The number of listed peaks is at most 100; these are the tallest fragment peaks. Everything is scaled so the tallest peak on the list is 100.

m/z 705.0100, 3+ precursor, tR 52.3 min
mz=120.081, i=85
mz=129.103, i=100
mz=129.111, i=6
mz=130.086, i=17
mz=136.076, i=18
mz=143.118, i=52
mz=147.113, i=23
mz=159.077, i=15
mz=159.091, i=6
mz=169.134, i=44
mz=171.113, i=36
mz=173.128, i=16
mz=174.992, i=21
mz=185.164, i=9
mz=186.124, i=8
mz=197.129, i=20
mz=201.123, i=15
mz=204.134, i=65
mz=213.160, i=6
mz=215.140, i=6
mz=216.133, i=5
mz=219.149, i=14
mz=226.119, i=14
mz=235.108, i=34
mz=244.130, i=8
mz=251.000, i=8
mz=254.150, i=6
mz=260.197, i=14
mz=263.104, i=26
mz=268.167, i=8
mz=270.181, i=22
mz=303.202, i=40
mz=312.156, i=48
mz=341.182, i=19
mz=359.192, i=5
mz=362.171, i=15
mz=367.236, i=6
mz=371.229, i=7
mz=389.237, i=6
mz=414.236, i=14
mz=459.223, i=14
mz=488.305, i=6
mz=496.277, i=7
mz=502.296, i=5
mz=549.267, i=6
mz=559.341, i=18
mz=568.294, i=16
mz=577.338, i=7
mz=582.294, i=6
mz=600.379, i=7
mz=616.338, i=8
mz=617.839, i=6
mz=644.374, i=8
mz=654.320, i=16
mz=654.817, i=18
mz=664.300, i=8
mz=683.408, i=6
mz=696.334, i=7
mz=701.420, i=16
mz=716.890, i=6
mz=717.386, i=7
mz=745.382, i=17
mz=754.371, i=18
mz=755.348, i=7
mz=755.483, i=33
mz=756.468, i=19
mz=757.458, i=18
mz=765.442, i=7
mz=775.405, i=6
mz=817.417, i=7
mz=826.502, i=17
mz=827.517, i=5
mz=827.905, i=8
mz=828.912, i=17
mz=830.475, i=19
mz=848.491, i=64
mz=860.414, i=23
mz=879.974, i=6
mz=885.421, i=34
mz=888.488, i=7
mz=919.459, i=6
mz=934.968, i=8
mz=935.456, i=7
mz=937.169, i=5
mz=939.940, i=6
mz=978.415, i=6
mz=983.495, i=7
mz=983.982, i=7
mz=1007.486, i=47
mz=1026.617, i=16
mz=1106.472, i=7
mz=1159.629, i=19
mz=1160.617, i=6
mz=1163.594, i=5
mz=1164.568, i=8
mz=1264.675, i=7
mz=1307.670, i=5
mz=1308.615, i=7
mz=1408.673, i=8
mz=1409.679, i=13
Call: FPVDFVTGDKFDENAQVGK (0.99)
Chemical formula: C96H141N23O31
Calculated mass: 2112.0164 Da
Precursor mass error: -3.9 ppm
Protein match: Phosphoglycerate kinase 2 (PGK2, P07205)
Residues: 282-300
Measured neutral mass: 2112.008 Da
Order not shown by the fragments: G8-D9
Assigned peaks: 147.113 (y1 +K), 204.134 (y2 +G), 303.202 (y3 +V), 216.133 (y4²⁺ +Q), 502.296 (y5 +A), 616.338 (y6 +N), 745.382 (y7 +E), 860.414 (y8 +D), 1007.486 (y9 +F), 568.294 (y10²⁺ +K), 654.320 (y12²⁺ +GD), 1408.673 (y13 +T), 754.371 (y14²⁺ +V), 827.905 (y15²⁺ +F), 885.421 (y16²⁺ +D), 934.968 (y17²⁺ +V), 983.495 (y18²⁺ +P), 459.223 (b4), 983.982 (b18²⁺), 129.103 (y1-H2O), 130.086 (y1-NH3), 186.124 (y2-H2O), 414.236 (y4-NH3), 696.334 (y13-NH3²⁺), 312.156 (PVD internal), 362.171 (VDF internal), 120.081 (imm F), 654.817 (y12²⁺ iso1)

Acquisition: The analysed material came from Homo sapiens. MS2 fragmentation method: HCD.